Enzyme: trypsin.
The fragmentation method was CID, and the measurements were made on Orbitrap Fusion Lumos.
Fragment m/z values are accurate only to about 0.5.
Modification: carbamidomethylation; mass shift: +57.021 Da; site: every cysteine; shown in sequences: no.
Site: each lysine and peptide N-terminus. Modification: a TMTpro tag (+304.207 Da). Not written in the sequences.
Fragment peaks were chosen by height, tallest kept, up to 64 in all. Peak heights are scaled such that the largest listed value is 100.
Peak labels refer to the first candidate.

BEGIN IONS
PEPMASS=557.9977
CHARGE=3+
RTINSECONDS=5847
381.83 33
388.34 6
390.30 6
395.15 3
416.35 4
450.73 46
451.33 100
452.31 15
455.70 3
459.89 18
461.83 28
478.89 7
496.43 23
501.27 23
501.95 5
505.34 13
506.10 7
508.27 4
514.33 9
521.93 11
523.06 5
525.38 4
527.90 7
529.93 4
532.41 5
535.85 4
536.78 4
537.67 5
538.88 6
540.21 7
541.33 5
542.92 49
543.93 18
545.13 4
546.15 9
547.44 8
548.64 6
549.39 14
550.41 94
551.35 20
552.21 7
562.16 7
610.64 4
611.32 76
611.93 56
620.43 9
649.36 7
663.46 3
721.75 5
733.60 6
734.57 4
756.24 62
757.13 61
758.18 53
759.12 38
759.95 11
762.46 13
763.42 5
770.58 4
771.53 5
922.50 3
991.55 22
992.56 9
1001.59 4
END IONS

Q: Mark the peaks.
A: 451.33 = y1; 550.41 = y2; 663.46 = y3; 649.36 = b3; 762.46 = b4; 381.83 = b4++; 922.50 = b5; 461.83 = b5++; 505.34 = b6++; 611.32 = b8++; 532.41 = y2-H2O; 991.55 = b6-H2O; 496.43 = b6-H2O++; 508.27 = a2; 452.31 = y1 iso1; 551.35 = y2 iso1; 763.42 = b4 iso1; 992.56 = b6-H2O iso1

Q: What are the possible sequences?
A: ACLLCSLVK [near certain, 99%]